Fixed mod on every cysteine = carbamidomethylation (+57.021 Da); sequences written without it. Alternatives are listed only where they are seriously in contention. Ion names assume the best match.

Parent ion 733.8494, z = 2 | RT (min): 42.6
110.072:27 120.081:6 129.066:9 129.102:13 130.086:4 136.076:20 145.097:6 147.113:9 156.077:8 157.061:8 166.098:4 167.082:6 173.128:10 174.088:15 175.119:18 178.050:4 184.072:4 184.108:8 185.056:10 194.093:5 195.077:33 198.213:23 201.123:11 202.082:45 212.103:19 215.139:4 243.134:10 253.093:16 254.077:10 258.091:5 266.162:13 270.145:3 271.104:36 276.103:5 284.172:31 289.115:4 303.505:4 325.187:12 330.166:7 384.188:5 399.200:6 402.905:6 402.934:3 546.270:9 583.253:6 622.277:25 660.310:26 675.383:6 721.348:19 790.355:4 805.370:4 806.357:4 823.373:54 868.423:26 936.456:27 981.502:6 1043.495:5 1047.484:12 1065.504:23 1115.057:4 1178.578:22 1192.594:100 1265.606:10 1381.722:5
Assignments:
ion	m/z
y1	147.113
y2	284.172
y3	399.200
y4	546.270
y5	660.310
y6	823.373
y7	936.456
y8	1065.504
y9	1178.578
y10	1265.606
b2	202.082
b3	289.115
y1-H2O	129.102
y1-NH3	130.086
y2-H2O	266.162
y6-H2O	805.370
y6-NH3	806.357
y8-H2O	1047.484
b2-H2O	184.072
b2-NH3	185.056
b3-H2O	271.104
b4-H2O	384.188
b7-NH3	790.355
a2	174.088
internal SL-CO	173.128
internal SL	201.123
internal LE-CO	215.139
internal LE	243.134
internal DH	253.093
internal SLE	330.166
imm. H	110.072
imm. F	120.081
imm. Y	136.076
Top hit: NSSLEIYNFDHK [high, 99%]
Modifications: none
Molecular formula: C65H95N17O22
Precursor error: +0.3 ppm
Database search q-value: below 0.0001
Measured neutral mass: 1465.684 Da
Order taken from the database: N1-S2

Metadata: Material from Schistosoma mansoni was analysed. Sample details: material: esophageal fragment; time: adult, 45 days after mouse infection. Peptides were produced with trypsin as the protease.